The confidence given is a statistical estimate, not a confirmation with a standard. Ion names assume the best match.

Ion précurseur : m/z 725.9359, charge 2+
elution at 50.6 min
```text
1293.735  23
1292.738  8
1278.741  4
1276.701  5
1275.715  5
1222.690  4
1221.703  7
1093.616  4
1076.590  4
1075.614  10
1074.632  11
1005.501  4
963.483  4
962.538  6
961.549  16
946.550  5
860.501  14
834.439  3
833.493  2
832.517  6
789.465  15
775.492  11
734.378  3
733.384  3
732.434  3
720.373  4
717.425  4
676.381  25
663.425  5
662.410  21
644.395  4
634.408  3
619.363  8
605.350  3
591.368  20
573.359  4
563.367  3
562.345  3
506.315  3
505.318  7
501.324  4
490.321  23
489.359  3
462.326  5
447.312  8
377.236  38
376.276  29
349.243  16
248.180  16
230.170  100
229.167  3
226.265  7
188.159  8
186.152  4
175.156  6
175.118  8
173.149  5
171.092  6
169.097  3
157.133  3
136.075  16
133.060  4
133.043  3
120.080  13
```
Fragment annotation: 376.276 is y_1 +K[TMT6plex]; 505.318 is y_2 +E; 619.363 is y_3 +N; 676.381 is y_4 +G; 789.465 is y_5 +L; 860.501 is y_6 +A; 961.549 is y_7 +T; 1074.632 is y_8 +L; 377.236 is b_1 +[TMT6plex]-F; 490.321 is b_2 +L; 591.368 is b_3 +T; 662.410 is b_4 +A; 775.492 is b_5 +L; 832.517 is b_6 +G; 946.550 is b_7 +N; 573.359 is b_3-H2O; 644.395 is b_4-H2O; 349.243 is a_1; 462.326 is a_2; 563.367 is a_3; 634.408 is a_4; 717.425 is prec-NH3 2+; 120.080 is Imm-F; 230.170 is cleaved tag
Likeliest peptide: [TMT6plex]-FLTALGNEK[TMT6plex], 99%
Modifications: a TMT 6/10/11-plex tag on the N-terminus and a TMT 6/10/11-plex tag on K9 | Chemical formula: C61[13C]8H113N13[15N]2O18 | Precursor mass error: -1.7 ppm | Cleavages seen: 8 of 8 | Protein: Histone-lysine N-methyltransferase SETD2 (SETD2, Q9BYW2) | Organism: Homo sapiens

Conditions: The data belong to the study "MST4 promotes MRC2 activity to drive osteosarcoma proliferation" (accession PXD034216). Derived from Homo sapiens. Sample conditions: strain: SaOS-2; material: osteosarcoma cells; tmt mix: MST4 overexpression and empty vector control, three replicates each. enzyme=trypsin. For these measurements the instrument was Orbitrap Fusion and fragmentation was done by HCD.